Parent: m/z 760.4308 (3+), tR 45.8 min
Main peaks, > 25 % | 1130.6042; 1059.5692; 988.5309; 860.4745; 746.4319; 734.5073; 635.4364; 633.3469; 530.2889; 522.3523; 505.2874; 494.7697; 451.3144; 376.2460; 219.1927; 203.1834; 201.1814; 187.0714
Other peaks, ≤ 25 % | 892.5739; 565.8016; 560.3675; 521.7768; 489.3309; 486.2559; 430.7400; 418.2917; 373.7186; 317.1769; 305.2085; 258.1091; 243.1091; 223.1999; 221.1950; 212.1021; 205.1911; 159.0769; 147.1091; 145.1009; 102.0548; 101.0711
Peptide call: [+304.2054]-AEQINQAAGEASAVLAK[+304.2054] (prob. 99%)
Molecular formula: C84[13C]14H167N27[15N]2O32
Calculated monoisotopic mass: 2278.2742 Da
Mass error: -1.6 ppm
Intensity explained: 59%
Backbone bonds with an ion: 13 of 16
Source protein: Stomatin-like protein 2, mitochondrial (STOML2, A0A452G4H8)
Species: Capra hircus
Measured neutral mass: 2278.271 Da
Peak labels: b3 633.3469 | b4 746.4319 | y2 522.3523 | y1 451.3144 | b5 860.4745 | y3 635.4364 | b7 1059.5692 | b6 988.5309 | b1 376.2460 | b2 505.2874 | y4 734.5073 | internal GE 187.0714 | b8 1130.6042 | internal NQ 243.1091 | internal EQ 258.1091 | tag ion 305.2085 | imm Q 101.0711 | internal AS 159.0769 | y6 892.5739 | imm E 102.0548

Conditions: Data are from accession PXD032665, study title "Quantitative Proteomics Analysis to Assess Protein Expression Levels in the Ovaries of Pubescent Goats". organism=Capra hircus. Cleavage enzyme: trypsin. Measured on Q Exactive HF.